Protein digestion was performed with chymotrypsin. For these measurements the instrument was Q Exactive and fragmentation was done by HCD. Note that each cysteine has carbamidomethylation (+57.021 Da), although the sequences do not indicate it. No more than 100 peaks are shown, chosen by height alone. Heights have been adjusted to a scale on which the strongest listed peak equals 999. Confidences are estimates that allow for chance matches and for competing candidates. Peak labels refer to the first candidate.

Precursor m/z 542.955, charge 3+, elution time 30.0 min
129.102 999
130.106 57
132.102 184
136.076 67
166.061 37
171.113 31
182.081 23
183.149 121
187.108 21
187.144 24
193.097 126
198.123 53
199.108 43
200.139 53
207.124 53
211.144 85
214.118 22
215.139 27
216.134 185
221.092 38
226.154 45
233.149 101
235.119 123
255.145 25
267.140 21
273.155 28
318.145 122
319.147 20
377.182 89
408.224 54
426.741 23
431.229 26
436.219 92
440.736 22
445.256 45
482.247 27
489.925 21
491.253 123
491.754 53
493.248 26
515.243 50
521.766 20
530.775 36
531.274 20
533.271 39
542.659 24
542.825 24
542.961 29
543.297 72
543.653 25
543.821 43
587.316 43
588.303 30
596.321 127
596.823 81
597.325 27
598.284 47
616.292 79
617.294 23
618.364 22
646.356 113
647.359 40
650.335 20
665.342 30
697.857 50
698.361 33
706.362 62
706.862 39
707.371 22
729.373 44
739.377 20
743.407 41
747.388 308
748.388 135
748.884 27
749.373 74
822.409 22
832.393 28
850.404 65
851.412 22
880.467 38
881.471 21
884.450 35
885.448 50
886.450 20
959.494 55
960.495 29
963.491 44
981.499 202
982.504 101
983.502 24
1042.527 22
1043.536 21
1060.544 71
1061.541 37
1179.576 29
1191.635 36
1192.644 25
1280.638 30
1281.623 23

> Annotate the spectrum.
132.102 y1 | 233.149 y2 | 650.335 y6 | 747.388 y7 | 884.450 y8 | 981.499 y9 | 491.253 y9^2 | 1191.635 y11 | 596.321 y11^2 | 706.362 y13^2 | 216.134 b2 | 273.155 b3 | 436.219 b4 | 533.271 b5 | 267.140 b5^2 | 646.356 b6 | 743.407 b7 | 880.467 b8 | 440.736 b8^2 | 697.857 b13^2 | 215.139 y2-H2O | 729.373 y7-H2O | 963.491 y9-H2O | 482.247 y9-H2O^2 | 587.316 y11-H2O^2 | 198.123 b2-H2O | 199.108 b2-NH3 | 255.145 b3-H2O | 739.377 b14-H2O^2 | 408.224 a4 | 618.364 a6 | 183.149 internal PL-CO | 193.097 internal GY-CO | 207.124 internal PH-CO | 211.144 internal PL | 221.092 internal GY | 226.154 internal PK | 235.119 internal PH | 318.145 internal GYP | 431.229 internal GYPL | 445.256 internal PLPH | 515.243 internal PKSSD | 616.292 internal PKSSDT | 136.076 imm Y | 319.147 internal GYP isotope | 491.754 y9^2 isotope | 596.823 y11^2 isotope | 597.325 y11^2 2nd isotope | 617.294 internal PKSSDT isotope | 647.359 b6 isotope | 698.361 b13^2 isotope | 706.862 y13^2 isotope | 707.371 y13^2 2nd isotope | 748.388 y7 isotope | 881.471 b8 isotope | 982.504 y9 isotope | 983.502 y9 2nd isotope | 1192.644 y11 isotope

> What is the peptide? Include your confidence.
SKGYPLPHPKSSDTL
Confidence in the match: very high
Not ruled out: none

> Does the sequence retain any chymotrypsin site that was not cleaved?
There are none.

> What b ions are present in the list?
b2, b3, b4, b5, b6, b7, b8 and b13.

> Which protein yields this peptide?
Protein PRRC2B (PRRC2B, Q5JSZ5), residues 754 to 768.

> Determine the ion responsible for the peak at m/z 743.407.
The peak at m/z 743.407 is assigned to b7, which represents the first 7 residues (SKGYPLP), charge 1+.